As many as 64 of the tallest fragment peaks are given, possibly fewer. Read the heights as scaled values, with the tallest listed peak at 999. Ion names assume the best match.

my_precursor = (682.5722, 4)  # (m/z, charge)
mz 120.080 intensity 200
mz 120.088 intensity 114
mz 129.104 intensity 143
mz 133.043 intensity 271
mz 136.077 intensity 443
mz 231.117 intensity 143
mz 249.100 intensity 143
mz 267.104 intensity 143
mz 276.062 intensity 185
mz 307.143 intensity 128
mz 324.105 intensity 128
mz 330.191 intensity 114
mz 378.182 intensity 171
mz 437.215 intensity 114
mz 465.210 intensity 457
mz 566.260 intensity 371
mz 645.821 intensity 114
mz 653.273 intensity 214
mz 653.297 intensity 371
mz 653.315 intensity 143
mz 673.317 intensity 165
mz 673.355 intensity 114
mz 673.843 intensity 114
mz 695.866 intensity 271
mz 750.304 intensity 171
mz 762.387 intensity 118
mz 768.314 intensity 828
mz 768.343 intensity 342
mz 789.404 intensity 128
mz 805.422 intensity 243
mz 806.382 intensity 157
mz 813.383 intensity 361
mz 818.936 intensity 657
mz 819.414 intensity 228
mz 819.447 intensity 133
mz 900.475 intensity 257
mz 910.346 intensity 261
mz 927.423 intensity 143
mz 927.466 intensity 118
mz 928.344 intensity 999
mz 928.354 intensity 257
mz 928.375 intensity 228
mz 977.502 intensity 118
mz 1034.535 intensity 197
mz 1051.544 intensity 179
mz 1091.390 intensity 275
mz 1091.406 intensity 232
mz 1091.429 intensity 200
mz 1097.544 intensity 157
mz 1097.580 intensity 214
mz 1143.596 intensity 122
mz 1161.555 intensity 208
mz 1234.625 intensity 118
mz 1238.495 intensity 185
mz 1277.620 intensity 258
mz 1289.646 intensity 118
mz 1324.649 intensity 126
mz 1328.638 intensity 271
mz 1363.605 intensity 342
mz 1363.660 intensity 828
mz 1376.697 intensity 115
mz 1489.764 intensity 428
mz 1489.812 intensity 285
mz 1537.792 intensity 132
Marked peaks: 307.143 y2 +C[Carbamidomethyl]K; 378.182 y3 +A; 465.210 y4 +S; 566.260 y5 +T; 653.297 y6 +S; 768.314 y7 +D; 928.354 y8 +C[Carbamidomethyl]; 1091.406 y9 +Y; 1238.495 y10 +F; 789.404 b7; 977.502 b9 +TS; 1034.535 b10 +G; 1277.620 b12 +KD; 695.866 b13++ +I; 1489.812 b14 +V; 818.936 b15++ +F; 900.475 b16++ +Y; 129.104 y1-H2O; 750.304 y7-H2O; 910.346 y8-H2O; 231.117 b2-H2O; 437.215 b8-NH3++; 324.105 int YC[Carbamidomethyl]; 120.080 immonium F; 133.043 immonium C(cam); 136.077 immonium Y
Proposed peptides:
1. FTVKPTDTSGKDIVFYC[Carbamidomethyl]DSTSAC[Carbamidomethyl]K	almost certain
Modified residues: carbamidomethylation on C17 and carbamidomethylation on C23 | Molecular formula: C118H183N29O41S2 | Precursor mass error: +1.1 ppm | Cleavages seen: 14 of 23 | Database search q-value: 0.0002 | Residues the ladder does not order: F1-D7, T8-S9, K11-D12, C23-K24

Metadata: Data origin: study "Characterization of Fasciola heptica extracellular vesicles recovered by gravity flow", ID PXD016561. Species of origin: Fasciola hepatica. Extracellular vesicles from 5 h adult worm excretory-secretory culture, concentrated by gravity flow dialysis (1000 kDa) and 0.2 µm filtered; in-solution trypsin digestion, C18 stage tip, nanoLC-ESI-MS/MS on Orbitrap Fusion, Mascot/Scaffold search. The sample: material: extracellular vesicles from excretory-secretory products; time: adult stage, 5 h culture; extract: gravity flow dialysis isolation. Enzyme: trypsin.